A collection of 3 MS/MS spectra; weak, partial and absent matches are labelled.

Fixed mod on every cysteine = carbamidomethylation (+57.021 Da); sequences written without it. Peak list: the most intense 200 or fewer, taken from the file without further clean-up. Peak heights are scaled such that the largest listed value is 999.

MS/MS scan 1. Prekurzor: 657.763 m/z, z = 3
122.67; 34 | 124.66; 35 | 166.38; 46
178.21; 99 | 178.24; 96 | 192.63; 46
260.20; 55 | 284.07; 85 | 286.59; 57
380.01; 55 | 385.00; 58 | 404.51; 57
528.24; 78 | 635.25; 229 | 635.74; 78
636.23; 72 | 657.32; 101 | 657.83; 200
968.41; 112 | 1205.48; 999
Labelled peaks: none made
Interpretation: none found

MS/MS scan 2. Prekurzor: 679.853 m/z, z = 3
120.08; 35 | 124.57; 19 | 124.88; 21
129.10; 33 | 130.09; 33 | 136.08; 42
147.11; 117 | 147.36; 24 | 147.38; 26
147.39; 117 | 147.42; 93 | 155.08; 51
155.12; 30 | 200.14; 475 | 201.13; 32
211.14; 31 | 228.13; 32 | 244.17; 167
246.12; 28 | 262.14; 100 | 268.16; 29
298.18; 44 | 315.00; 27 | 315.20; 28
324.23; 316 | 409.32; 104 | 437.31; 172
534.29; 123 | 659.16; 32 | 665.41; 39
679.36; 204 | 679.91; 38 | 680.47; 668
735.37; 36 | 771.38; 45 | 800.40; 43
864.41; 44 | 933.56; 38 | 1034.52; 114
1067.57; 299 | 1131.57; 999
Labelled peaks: none made
Interpretation: not identified

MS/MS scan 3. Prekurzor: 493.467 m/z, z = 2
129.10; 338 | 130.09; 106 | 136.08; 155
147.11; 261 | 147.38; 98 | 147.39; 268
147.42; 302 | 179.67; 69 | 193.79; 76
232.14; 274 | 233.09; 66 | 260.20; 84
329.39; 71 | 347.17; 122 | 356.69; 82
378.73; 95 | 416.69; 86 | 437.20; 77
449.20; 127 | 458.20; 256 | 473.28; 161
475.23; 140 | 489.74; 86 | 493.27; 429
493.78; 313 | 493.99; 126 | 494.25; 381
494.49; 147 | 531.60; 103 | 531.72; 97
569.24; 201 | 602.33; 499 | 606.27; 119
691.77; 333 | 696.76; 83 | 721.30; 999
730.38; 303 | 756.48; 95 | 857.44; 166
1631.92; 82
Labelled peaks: none made
Interpretation: unassigned

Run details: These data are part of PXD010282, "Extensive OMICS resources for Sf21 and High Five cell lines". The study covers Spodoptera frugiperda and Trichoplusia ni. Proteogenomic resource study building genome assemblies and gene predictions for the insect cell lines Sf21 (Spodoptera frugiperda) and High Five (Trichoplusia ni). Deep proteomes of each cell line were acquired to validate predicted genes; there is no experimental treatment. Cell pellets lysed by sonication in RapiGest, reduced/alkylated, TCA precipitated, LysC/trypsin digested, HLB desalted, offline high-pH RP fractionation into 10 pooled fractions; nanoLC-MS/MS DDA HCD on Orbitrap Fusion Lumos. Proteins were proteolysed with trypsin. Multiply charged fragments may be listed at their singly charged m/z, since the data were charge-deconvoluted.